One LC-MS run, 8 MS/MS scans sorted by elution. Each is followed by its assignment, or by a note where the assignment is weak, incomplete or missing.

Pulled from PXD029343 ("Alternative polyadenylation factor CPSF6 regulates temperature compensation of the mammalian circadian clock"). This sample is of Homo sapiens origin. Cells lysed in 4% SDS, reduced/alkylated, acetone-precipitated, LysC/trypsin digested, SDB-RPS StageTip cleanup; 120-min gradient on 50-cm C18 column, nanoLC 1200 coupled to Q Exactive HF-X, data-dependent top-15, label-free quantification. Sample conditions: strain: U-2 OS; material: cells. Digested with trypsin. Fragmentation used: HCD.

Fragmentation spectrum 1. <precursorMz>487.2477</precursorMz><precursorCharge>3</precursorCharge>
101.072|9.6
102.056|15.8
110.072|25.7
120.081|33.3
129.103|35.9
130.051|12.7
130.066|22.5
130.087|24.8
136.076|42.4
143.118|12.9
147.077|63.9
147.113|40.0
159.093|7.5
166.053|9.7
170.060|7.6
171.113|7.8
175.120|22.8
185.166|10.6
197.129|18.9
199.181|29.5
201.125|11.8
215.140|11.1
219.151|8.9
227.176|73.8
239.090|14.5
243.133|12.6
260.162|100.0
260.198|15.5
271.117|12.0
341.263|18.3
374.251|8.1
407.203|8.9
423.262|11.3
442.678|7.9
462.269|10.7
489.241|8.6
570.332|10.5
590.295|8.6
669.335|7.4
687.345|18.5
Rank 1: VLQDM[Oxidation]GLPTGAEGR, probable
Protein: Interleukin enhancer-binding factor 3 (ILF3, Q12906)
Fragment matches:
  175.120 y1
  489.241 y5
  590.295 y6
  687.345 y7
  669.335 y7-H2O
  185.166 a2
  101.072 imm. Q
  102.056 imm. E

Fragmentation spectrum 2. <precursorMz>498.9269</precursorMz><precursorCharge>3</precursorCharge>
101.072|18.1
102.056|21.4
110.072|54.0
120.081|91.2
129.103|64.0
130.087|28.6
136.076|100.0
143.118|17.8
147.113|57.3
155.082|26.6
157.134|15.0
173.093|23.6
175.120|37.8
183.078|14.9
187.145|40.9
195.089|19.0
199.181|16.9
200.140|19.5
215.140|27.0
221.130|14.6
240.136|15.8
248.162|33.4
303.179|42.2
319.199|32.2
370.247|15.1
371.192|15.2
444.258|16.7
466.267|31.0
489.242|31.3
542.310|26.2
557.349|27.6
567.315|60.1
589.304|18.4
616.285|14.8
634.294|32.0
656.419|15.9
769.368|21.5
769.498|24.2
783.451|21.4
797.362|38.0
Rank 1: EAVGHTGYLTFATK, probable
Protein: tRNA (adenine(58)-N(1))-methyltransferase catalytic subunit TRMT61A (TRMT61A, Q96FX7)
Fragment matches:
  147.113 y1
  248.162 y2
  319.199 y3
  466.267 y4
  567.315 y5
  129.103 y1-H2O
  130.087 y1-NH3
  589.304 y11-H2O++
  183.078 b2-H2O
  634.294 b7-H2O
  797.362 b8-H2O
  102.056 a1
  173.093 a2
  187.145 internal LT-CO
  195.089 internal GH
  215.140 internal LT
  110.072 imm. H
  120.081 imm. F
  136.076 imm. Y

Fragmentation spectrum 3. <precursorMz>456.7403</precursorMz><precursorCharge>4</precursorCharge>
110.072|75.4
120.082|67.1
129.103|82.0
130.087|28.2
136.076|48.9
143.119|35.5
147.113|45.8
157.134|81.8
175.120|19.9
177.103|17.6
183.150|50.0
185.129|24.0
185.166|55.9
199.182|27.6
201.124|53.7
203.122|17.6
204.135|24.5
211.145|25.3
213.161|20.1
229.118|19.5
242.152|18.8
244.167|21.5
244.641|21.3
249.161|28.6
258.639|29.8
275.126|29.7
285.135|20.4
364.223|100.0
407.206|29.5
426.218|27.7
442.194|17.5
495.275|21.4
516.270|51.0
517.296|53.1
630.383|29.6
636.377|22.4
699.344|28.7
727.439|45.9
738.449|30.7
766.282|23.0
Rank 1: DLKPENVLLDAHM[Oxidation]NAK, possible
Fragment matches:
  147.113 y1
  229.118 b2
  129.103 y1-H2O
  130.087 y1-NH3
  201.124 a2
  110.072 imm. H

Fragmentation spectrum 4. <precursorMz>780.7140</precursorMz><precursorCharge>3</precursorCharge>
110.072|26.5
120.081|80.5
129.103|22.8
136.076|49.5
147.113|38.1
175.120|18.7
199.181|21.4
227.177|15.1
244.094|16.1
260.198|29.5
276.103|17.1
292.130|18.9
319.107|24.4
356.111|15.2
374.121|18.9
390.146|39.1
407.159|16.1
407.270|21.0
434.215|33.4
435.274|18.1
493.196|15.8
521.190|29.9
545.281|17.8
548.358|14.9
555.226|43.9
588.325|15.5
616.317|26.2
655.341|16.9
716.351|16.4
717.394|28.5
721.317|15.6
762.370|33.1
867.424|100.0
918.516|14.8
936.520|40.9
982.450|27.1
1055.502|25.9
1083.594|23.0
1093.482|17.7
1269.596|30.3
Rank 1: ILAHLTGTEFM[Oxidation]QDPDEEHLK, confident
Protein: PDZ and LIM domain protein 7 (PDLIM7, Q9NR12)
Fragment matches:
  147.113 y1
  260.198 y2
  655.341 y5
  867.424 y7
  434.215 y7++
  982.450 y8
  227.177 b2
  435.274 b4
  548.358 b5
  936.520 b9
  1083.594 b10
  129.103 y1-H2O
  1093.482 y9-NH3
  918.516 b9-H2O
  199.181 a2
  244.094 internal QD
  276.103 internal M[Oxidation]Q
  356.111 internal DEE-H2O
  374.121 internal DEE
  721.317 internal PDEEHL
  110.072 imm. H
  120.081 imm. F

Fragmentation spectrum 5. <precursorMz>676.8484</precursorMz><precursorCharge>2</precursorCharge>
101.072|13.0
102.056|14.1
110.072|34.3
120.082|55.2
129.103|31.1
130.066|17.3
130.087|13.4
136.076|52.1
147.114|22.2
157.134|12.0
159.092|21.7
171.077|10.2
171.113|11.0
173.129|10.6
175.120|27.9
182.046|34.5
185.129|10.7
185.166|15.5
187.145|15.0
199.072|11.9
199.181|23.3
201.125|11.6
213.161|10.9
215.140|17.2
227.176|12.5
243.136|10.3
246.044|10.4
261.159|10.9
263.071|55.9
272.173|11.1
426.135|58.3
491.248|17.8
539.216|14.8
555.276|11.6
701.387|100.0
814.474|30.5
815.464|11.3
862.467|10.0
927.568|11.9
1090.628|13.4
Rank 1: DM[Oxidation]YLIPLGATDK, confident
Protein: PHD finger protein 3 (PHF3, Q92576)
Fragment matches:
  147.114 y1
  491.248 y5
  701.387 y7
  814.474 y8
  1090.628 y10
  263.071 b2
  426.135 b3
  539.216 b4
  129.103 y1-H2O
  130.087 y1-NH3
  199.072 b2-CH4SO
  171.113 internal LG
  199.181 internal LI-CO
  227.176 internal LI
  555.276 internal PLGATD
  136.076 imm. Y

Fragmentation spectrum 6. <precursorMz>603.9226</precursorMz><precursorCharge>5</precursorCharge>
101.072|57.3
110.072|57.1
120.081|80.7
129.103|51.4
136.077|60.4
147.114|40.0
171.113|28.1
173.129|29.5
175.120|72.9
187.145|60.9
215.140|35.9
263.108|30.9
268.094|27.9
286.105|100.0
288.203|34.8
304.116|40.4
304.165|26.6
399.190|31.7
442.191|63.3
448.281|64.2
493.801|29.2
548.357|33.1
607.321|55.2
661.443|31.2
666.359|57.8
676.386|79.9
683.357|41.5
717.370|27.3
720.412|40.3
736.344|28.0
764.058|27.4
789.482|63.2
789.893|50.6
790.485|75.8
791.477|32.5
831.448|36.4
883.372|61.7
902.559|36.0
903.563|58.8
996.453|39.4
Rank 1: LGVQQSLGWVHYM[Oxidation]IHEPEPHILLFR, probable
Protein: Cyclin-dependent kinases regulatory subunit 2 (CKS2, P33552)
Fragment matches:
  175.120 y1
  548.357 y4
  661.443 y5
  448.281 y7++
  764.058 y18+++
  171.113 b2
  101.072 imm. Q
  110.072 imm. H
  120.081 imm. F
  136.077 imm. Y

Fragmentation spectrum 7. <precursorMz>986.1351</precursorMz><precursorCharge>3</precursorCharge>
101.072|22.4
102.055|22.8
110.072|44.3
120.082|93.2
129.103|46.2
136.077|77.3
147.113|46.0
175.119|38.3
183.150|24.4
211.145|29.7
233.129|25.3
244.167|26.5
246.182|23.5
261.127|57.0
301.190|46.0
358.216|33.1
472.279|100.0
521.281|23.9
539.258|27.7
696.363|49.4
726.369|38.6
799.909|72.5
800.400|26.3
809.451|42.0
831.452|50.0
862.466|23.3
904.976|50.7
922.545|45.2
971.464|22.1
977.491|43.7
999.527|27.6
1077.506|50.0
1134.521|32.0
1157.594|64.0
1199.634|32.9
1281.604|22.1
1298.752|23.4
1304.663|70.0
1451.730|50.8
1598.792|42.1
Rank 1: TM[Oxidation]ETLHLEYFEEAM[Oxidation]NYLLSHPEVK, probable
Protein: Acyl-coenzyme A thioesterase 2, mitochondrial (ACOT2, P49753)
Fragment matches:
  147.113 y1
  246.182 y2
  472.279 y4
  696.363 y6
  809.451 y7
  922.545 y8
  1199.634 y10
  971.464 b8
  1134.521 b9
  1281.604 b10
  129.103 y1-H2O
  102.055 imm. E
  110.072 imm. H
  120.082 imm. F
  136.077 imm. Y
Probable second peptide in the scan: YPIFFFGTHETAFLGPK/2 at m/z 986.51, with y2 244.167, b2 261.127, y3 301.190, b4 521.281, y8 862.466, y9 999.527, y11 1157.594, y12 1304.663, y13 1451.730

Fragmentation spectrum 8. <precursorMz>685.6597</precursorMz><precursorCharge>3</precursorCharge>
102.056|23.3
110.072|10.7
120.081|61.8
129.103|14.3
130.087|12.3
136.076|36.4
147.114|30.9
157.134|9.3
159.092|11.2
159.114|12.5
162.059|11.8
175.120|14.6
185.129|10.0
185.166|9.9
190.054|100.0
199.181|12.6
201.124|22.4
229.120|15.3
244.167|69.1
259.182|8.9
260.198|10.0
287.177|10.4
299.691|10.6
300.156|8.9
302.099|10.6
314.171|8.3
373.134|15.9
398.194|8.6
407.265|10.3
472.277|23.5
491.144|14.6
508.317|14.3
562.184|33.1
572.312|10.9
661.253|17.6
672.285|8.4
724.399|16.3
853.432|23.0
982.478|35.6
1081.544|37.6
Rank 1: [Acetyl]-M[Oxidation]EGDAVEAIVEESETFIK, confident
Protein: Transcriptional repressor CTCF (CTCF, P49711)
Fragment matches:
  147.114 y1
  260.198 y2
  407.265 y3
  508.317 y4
  853.432 y7
  982.478 y8
  1081.544 y9
  190.054 b1
  491.144 b4
  562.184 b5
  661.253 b6
  129.103 y1-H2O
  130.087 y1-NH3
  162.059 a1
  157.134 internal AI-CO
  185.129 internal AI
  201.124 internal VE-CO
  229.120 internal VE
  300.156 internal AVE
  302.099 internal EGD
  314.171 internal EAI
  373.134 internal EGDA
  102.056 imm. E
  120.081 imm. F